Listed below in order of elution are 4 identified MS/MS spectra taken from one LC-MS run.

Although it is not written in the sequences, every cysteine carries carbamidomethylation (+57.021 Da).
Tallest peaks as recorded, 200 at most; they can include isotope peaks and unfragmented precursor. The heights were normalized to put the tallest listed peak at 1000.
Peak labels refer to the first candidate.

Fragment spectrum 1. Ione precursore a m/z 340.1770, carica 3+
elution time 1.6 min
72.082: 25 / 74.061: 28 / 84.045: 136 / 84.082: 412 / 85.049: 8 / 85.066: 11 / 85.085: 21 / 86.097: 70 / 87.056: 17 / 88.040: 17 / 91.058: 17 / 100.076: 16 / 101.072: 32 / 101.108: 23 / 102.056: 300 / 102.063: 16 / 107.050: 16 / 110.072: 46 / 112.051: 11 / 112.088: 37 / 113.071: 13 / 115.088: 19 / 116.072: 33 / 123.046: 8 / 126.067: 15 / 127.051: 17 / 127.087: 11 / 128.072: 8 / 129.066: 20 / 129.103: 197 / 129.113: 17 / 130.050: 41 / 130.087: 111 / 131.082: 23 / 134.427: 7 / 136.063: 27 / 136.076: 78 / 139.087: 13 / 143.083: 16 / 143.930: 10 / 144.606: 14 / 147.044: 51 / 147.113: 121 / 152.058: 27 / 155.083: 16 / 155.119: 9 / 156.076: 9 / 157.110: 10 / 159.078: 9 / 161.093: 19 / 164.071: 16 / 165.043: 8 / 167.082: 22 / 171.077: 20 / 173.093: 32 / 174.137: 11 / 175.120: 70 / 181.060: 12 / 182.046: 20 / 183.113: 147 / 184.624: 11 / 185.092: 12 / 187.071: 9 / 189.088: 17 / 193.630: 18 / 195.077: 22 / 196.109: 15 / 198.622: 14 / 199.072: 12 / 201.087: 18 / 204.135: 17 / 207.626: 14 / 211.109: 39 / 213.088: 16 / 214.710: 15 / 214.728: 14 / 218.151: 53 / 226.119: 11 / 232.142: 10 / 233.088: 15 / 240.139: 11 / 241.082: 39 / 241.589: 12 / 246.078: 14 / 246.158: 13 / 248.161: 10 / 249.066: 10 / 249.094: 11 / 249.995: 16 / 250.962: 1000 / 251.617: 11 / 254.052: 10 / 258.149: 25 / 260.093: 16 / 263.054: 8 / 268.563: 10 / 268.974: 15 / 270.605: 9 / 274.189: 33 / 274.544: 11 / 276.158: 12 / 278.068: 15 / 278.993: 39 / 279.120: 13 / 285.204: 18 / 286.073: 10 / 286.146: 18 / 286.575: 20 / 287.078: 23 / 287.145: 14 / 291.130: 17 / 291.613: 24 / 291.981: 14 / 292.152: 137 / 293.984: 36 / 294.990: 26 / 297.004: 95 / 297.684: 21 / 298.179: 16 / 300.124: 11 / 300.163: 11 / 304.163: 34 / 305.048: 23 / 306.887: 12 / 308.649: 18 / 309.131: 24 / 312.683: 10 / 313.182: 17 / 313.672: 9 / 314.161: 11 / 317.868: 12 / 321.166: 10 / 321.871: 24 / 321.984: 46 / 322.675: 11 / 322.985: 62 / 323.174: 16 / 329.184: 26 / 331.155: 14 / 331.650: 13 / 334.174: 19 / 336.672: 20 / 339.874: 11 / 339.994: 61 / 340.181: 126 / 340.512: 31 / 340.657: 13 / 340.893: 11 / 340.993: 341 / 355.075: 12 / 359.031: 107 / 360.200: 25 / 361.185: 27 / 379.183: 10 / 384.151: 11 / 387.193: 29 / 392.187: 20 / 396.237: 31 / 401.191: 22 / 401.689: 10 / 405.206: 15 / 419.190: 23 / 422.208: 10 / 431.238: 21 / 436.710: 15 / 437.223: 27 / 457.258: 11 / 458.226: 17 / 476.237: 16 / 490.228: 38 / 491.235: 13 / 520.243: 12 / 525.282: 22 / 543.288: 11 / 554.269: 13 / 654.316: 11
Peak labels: y1 2+ 74.061, imm. E-H2O 84.045, imm. K-NH3 84.082, imm. E-H2O 13C 85.049, imm. K-NH3 13C 85.085, imm. K 101.108, imm. E 102.056, imm. R-NH3 112.088, y1-H2O 129.103, a1 129.113, y1-NH3 130.087, y1 147.113, b3-H2O 2+ 198.622, b3 2+ 207.626, y2 218.151, b2 285.204, y3-H2O 329.184, parent-H2O 3+ 334.174, b5 2+ 336.672, b6-H2O 2+ 392.187, b3-H2O 396.237, b6 2+ 401.191, b6 2+ 13C 401.689, b7 2+ 436.710, y4-H2O 458.226, y4 476.237, b4-H2O 525.282, b4 543.288, b5-H2O 654.316
Hits:
* RKEEEEAK	90%
Intensity explained: 27%; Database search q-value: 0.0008; Precursor neutral mass: 1017.509 Da

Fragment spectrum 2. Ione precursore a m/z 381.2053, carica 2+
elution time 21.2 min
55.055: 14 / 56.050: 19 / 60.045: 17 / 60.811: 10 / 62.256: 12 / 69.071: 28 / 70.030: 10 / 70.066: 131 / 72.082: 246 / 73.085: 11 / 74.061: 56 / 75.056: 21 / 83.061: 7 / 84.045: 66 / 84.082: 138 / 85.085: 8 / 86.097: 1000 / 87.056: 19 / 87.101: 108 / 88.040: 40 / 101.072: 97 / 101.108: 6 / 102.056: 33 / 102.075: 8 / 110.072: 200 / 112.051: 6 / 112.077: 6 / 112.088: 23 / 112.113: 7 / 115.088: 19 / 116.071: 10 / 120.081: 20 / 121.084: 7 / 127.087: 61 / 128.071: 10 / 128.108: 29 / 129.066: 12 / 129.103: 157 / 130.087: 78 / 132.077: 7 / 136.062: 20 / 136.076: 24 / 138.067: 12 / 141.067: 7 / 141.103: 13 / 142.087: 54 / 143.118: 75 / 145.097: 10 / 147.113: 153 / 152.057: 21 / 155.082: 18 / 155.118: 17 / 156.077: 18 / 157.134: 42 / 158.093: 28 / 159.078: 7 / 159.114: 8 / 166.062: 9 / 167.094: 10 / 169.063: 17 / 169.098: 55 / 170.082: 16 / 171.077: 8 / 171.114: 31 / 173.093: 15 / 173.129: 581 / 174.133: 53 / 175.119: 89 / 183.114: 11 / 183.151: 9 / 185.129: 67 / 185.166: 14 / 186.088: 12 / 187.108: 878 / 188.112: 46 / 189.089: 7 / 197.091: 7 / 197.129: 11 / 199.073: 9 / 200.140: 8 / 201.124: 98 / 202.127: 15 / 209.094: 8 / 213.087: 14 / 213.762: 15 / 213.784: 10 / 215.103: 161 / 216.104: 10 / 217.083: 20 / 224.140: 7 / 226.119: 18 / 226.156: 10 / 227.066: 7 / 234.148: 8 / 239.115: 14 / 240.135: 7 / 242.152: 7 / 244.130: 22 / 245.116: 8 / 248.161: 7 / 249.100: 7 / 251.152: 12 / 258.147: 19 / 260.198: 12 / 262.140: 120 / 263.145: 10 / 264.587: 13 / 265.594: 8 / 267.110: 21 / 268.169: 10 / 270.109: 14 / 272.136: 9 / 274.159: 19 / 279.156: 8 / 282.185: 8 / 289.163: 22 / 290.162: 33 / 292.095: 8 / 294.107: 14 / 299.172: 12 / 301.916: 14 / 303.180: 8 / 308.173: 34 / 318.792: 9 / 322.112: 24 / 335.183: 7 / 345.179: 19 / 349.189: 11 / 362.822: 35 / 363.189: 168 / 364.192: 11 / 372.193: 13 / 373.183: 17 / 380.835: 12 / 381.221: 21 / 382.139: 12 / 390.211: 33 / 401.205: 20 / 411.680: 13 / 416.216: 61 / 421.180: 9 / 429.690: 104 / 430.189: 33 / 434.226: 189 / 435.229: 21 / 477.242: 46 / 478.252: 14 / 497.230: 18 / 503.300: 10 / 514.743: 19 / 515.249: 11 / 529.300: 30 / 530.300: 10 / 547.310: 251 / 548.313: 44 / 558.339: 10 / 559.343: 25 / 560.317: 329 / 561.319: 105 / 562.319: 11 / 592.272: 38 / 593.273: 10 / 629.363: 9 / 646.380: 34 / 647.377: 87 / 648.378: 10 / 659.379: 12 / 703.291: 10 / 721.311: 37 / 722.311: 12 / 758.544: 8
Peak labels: imm. V 72.082, imm. V 13C 73.085, imm. T 74.061, imm. K-NH3 84.082, imm. K-NH3 13C 85.085, imm. L/I 86.097, imm. L/I 13C 87.101, a1 88.040, imm. K 101.108, y1-H2O 129.103, y1-NH3 130.087, internal AT-CO 145.097, y1 147.113, internal AT-H2O 155.082, internal IA-CO 157.134, internal AT 173.093, internal IA 185.129, a2 187.108, a2 13C 188.112, internal TD-CO 189.089, b2-H2O 197.091, internal TD-H2O 199.073, b2 215.103, b2 13C 216.104, internal TD 217.083, y2-H2O 244.130, y2-NH3 245.116, y2 262.140, y2 13C 263.145, y5 2+ 274.159, y3-H2O 345.179, y3 363.189, y3 13C 364.192, internal IATD 401.205, y4-H2O 416.216, y4 434.226, y4 13C 435.229, y5-H2O 529.300, y5-H2O 13C 530.300, y5 547.310, y5 13C 548.313, y6 646.380
Hits:
* DVIATDK	99%
Intensity explained: 53%; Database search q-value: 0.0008; Precursor neutral mass: 760.396 Da
Probable second peptide in the scan: LGIHEDSTNR (3+, m/z 381.19): b2 171.114, y1 175.119, y2 289.163, y3 390.211, y4 477.242, y5 592.272, y6 721.311

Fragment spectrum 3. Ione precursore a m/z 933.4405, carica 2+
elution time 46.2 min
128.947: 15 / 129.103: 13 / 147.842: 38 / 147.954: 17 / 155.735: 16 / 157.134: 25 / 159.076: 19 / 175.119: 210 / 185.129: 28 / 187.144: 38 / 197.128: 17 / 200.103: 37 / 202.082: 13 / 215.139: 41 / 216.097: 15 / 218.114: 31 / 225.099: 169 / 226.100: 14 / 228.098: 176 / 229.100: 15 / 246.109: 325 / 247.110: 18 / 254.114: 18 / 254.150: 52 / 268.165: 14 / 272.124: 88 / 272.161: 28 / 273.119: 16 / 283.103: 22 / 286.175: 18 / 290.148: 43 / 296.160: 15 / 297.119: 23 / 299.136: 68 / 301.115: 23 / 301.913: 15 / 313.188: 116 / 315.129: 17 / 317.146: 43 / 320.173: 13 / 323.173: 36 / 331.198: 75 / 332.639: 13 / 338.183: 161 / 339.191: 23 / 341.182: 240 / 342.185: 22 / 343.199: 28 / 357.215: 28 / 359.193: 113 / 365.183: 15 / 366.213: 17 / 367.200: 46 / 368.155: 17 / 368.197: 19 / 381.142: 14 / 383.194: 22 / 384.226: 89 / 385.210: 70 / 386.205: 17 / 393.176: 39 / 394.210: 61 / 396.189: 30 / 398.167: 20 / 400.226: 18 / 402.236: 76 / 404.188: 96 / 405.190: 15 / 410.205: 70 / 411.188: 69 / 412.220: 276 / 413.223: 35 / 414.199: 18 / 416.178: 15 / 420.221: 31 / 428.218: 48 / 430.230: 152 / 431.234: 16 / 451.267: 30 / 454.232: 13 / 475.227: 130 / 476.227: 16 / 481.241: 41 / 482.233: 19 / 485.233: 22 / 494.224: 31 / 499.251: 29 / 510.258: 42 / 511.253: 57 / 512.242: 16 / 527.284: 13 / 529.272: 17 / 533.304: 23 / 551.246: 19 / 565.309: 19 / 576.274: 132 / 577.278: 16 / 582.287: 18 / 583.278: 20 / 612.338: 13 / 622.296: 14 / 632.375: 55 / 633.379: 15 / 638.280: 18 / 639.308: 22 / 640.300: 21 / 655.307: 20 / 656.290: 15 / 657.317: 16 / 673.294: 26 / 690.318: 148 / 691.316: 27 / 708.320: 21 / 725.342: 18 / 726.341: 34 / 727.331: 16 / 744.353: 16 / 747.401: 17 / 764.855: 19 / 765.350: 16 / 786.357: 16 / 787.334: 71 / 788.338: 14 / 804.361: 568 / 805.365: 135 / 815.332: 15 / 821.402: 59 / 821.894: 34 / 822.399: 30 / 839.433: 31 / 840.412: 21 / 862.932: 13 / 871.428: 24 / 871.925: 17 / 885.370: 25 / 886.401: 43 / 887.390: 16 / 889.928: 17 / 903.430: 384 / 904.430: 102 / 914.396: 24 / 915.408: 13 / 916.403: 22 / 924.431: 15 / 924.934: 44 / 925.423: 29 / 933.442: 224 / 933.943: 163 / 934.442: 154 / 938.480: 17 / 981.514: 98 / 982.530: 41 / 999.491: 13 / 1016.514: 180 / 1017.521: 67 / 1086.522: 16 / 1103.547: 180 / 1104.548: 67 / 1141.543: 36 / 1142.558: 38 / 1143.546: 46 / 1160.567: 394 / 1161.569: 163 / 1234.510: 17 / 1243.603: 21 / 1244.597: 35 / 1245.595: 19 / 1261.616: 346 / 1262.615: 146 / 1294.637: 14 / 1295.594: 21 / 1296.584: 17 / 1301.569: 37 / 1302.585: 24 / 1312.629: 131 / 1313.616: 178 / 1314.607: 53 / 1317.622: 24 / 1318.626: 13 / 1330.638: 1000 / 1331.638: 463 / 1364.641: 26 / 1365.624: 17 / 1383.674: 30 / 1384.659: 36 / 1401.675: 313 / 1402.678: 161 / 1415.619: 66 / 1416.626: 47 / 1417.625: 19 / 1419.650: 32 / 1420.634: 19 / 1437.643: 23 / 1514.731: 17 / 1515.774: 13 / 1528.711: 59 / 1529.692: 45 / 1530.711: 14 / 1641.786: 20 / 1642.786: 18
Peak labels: y1 175.119, b2 225.099, b2 13C 226.100, b3-H2O 320.173, b3 338.183, y4 420.221, b4 451.267, y5 533.304, b9-H2O 2+ 551.246, b5 565.309, y6 632.375, y6 13C 633.379, b6 725.342, y7 747.401, y13 2+ 764.855, y13 2+ 13C 765.350, y14 2+ 821.402, b7 885.370, y15 2+ 889.928, parent-H2O 2+ 924.431, parent-NH3 2+ 924.934, parent 2+ 933.442, parent 2+ 13C 933.943, parent 2+ 13C2 934.442, y9 981.514, y10 1141.543, b10 1234.510, y11 1301.569, y12 1415.619, y12 13C 1416.626, y12 13C2 1417.625, y13 1528.711, y14 1641.786, y14 13C 1642.786
Hits:
* SHLLNCCPHDVLSGTR	90%
Intensity explained: 15%; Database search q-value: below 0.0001; Precursor neutral mass: 1864.866 Da

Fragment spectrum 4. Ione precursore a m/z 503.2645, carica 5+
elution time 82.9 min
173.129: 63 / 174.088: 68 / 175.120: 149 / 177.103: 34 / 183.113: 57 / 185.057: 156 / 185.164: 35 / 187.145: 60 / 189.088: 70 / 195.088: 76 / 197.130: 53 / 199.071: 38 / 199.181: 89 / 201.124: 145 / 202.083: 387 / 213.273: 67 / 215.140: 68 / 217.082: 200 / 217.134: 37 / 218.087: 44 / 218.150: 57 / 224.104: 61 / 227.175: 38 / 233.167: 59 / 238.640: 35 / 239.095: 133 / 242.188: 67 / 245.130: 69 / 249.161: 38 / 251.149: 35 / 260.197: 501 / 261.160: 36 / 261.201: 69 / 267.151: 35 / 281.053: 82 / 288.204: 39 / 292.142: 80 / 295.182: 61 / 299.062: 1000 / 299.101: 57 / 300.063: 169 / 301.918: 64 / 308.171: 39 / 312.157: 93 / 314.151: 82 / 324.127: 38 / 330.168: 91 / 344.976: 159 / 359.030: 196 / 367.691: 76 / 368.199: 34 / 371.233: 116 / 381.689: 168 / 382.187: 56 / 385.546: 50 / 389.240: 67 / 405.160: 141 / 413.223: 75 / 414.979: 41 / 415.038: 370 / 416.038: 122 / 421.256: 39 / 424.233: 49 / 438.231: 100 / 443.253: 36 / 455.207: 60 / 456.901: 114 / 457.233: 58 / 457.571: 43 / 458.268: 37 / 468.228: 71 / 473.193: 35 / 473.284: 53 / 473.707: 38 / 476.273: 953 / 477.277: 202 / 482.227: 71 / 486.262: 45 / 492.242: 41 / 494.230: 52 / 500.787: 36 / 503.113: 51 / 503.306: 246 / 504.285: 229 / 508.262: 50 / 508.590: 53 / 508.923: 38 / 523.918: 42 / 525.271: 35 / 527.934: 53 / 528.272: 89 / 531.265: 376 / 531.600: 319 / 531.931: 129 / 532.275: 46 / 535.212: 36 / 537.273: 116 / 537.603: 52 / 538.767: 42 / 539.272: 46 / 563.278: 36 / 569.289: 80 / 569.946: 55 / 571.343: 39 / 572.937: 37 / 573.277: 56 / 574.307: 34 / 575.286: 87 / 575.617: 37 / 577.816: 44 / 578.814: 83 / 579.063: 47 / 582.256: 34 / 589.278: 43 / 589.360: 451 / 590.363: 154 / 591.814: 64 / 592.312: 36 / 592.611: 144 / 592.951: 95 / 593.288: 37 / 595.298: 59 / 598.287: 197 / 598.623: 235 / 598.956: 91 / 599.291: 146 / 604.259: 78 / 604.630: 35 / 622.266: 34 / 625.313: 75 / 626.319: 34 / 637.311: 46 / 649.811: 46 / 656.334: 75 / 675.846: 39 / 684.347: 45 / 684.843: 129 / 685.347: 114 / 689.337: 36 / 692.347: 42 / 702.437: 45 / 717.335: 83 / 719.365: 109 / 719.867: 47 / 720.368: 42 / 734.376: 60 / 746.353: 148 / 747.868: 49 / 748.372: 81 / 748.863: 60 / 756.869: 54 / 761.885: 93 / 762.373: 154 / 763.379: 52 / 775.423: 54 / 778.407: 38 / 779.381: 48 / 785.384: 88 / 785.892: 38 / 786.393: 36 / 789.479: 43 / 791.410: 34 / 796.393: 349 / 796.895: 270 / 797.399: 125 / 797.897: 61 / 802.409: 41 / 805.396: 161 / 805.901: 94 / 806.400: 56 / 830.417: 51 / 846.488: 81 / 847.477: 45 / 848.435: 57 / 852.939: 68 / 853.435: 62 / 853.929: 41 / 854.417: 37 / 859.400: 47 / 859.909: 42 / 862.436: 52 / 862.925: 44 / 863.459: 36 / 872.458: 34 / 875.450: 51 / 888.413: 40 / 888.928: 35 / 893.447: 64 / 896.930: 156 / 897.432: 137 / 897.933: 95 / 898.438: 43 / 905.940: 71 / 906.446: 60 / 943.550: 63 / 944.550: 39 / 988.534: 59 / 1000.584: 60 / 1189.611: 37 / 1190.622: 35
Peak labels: a2 174.088, b2-NH3 185.057, b2 202.083, y4 2+ 238.640, y2-H2O 242.188, y2 260.197, y2 13C 261.201, internal PGH 292.142, y5 2+ 295.182, internal LGH 308.171, internal LSE-H2O 312.157, internal LSE 330.168, y3-H2O 371.233, y3 389.240, internal LGHL 421.256, internal LLSE 443.253, internal PGHY 455.207, y4-H2O 458.268, b9-NH3 2+ 473.707, y4 476.273, y4 13C 477.277, b9 2+ 482.227, y10 2+ 500.787, b15 3+ 523.918, b10 2+ 538.767, b10 2+ 13C 539.272, y5-H2O 571.343, b17 3+ 575.286, b17 3+ 13C 575.617, y5 589.360, y5 13C 590.363, internal PGHYLG 625.313, internal PGHYLG 13C 626.319, b13 2+ 692.347, y6 702.437, b14-H2O 2+ 747.868, b14-NH3 2+ 748.372, b14 2+ 756.869, y15 2+ 775.423, b15 2+ 785.384, b15 2+ 13C 785.892, b15 2+ 13C2 786.393, y7 789.479, y8 846.488, b17 2+ 862.436, y17-H2O 2+ 863.459, b18-H2O 2+ 896.930, b18-H2O 2+ 13C 897.432, b18-H2O 2+ 13C2 897.933, b18-H2O 2+ 13C3 898.438, b18 2+ 905.940, b18 2+ 13C 906.446, y9 943.550, y9 13C 944.550, y10 1000.584, b11 1189.611, b11 13C 1190.622
Hits:
* SNPGHYLGHLIGHEGPGSLLSELK	99%
Intensity explained: 31%; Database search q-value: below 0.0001; Precursor neutral mass: 2511.286 Da

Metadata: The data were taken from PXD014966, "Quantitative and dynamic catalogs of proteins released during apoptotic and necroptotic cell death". Taxon: Homo sapiens. The protease used was trypsin. Tandem mass spectra were obtained by HCD.